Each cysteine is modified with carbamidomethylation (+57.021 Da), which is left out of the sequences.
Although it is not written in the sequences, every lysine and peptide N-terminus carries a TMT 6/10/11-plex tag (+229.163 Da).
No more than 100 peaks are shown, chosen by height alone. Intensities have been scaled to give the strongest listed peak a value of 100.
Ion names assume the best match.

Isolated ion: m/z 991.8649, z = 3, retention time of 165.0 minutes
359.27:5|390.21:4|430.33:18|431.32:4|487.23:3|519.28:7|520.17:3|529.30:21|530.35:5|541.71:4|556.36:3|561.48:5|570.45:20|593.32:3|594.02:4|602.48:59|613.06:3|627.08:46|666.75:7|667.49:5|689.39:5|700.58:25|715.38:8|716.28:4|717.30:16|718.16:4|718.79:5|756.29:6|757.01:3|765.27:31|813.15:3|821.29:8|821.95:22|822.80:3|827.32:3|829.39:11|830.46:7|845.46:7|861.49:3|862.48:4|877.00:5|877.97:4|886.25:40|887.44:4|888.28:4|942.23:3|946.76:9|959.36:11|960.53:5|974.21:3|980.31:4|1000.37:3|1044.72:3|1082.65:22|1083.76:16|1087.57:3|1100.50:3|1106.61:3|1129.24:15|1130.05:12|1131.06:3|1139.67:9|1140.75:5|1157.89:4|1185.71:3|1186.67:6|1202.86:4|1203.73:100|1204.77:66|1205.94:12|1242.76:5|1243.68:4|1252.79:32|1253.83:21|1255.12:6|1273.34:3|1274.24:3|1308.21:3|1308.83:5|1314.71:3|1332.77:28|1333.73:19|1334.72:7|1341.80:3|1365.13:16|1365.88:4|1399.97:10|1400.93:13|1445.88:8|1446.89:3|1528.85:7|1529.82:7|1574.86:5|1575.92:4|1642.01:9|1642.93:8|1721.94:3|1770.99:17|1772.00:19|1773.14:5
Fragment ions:
1203.73 y11
1204.77 y11 M+1
602.48 y11^2
627.08 b10^2
886.25 b14^2
1252.79 b10
765.27 b12^2
1332.77 y12
700.58 b11^2 or y7-NH3
821.95 b13^2
1082.65 b8
1253.83 b10 M+1
529.30 b3
570.45 b9^2
1333.73 y12 M+1
1772.00 b14 M+1
430.33 y4 or b2
1770.99 b14
717.30 y7
1083.76 b8 M+1
1365.13 b23^2
1129.24 b18^2
959.36 y9
829.39 b5
1399.97 b11
1139.67 b9
946.76 y17^2
1642.01 b13
1445.88 y13
715.38 b4
1642.93 b13 M+1
845.46 y8
1529.82 b12 M+1
1528.85 b12
830.46 b5 M+1
1186.67 y11-NH3
1140.75 b9 M+1
960.53 y9 M+1
1574.86 y14
530.35 b3 M+1
1575.92 y14 M+1
1157.89 b19^2
716.28 b4 M+1
718.16 y7 M+1
1446.89 y13 M+1
1185.71 y11-H2O
861.49 y15^2
1308.21 b22^2
1044.72 y19^2
1721.94 y15
1106.61 y10
Potential peptides:
1) TVVWNGPVGIFEIEPFNQGTQ(+0.98)AIAR, 80%
2) TVVWNGPVGIFEIEPFNQ(+0.98)GTQAIAR, 5%
Protein: Phosphoglycerate kinase (PGK, A0SNX2); Organism: Paratrimastix pyriformis; Observed mass: 2972.573 Da

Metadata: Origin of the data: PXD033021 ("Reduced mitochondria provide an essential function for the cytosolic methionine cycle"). Biological source: Paratrimastix pyriformis. The sample: material: cells; tmt channels: differential centrifugation subcellular fractions (LOPIT). The protein sample was treated with trypsin for digestion. Run on Orbitrap Fusion, fragmented with CID. Fragment m/z values are accurate only to about 0.5.